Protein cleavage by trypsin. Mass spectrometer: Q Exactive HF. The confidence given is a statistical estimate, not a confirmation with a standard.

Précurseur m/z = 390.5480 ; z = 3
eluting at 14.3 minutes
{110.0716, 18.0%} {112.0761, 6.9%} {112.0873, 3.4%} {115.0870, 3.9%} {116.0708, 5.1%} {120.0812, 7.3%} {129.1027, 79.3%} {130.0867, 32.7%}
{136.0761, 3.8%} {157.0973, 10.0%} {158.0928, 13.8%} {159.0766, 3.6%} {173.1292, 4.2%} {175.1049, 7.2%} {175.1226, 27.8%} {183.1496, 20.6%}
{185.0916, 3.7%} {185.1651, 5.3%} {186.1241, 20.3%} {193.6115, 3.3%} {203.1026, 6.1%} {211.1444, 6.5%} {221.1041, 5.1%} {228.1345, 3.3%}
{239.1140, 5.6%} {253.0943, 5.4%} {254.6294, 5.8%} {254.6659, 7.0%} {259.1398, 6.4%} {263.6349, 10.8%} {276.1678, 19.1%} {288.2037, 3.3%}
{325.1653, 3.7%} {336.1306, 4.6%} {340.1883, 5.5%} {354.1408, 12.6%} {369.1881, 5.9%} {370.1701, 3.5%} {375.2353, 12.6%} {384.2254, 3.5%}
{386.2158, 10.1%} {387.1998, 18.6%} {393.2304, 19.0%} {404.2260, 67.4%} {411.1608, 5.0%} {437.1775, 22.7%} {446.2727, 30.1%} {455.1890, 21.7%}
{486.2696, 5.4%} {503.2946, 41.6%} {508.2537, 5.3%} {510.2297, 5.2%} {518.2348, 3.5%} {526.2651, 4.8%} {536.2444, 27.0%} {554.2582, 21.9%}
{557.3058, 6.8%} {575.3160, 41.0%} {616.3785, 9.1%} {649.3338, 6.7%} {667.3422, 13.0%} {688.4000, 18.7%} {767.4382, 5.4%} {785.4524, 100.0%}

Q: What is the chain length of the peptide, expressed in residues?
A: Residues: 10.

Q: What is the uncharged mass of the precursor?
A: First m/z − 1.00728, then × 3: 1168.622 Da.

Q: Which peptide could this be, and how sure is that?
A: TDHTVLVQTR [99%]

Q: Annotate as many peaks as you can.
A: 276.1678 (y2 +TR), 404.2260 (y3 +Q), 503.2946 (y4 +V), 616.3785 (y5 +L), 354.1408 (b3 +TDH), 455.1890 (b4 +T), 554.2582 (b5 +V), 667.3422 (b6 +L), 158.0928 (y1-NH3), 259.1398 (y2-NH3), 386.2158 (y3-H2O), 387.1998 (y3-NH3), 193.6115 (y3-H2O^2), 486.2696 (y4-NH3), 336.1306 (b3-H2O), 437.1775 (b4-H2O), 536.2444 (b5-H2O), 649.3338 (b6-H2O), 526.2651 (a5), 110.0716 (imm. H), 112.0873 (imm. R-NH3)

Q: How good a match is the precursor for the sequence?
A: +1.8 ppm, based on a calculated m/z of 390.5473.

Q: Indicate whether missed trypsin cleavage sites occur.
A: None were missed.

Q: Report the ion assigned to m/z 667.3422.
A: The m/z 667.3422 peak is b6, meaning the first 6 residues (TDHTVL), charge 1+.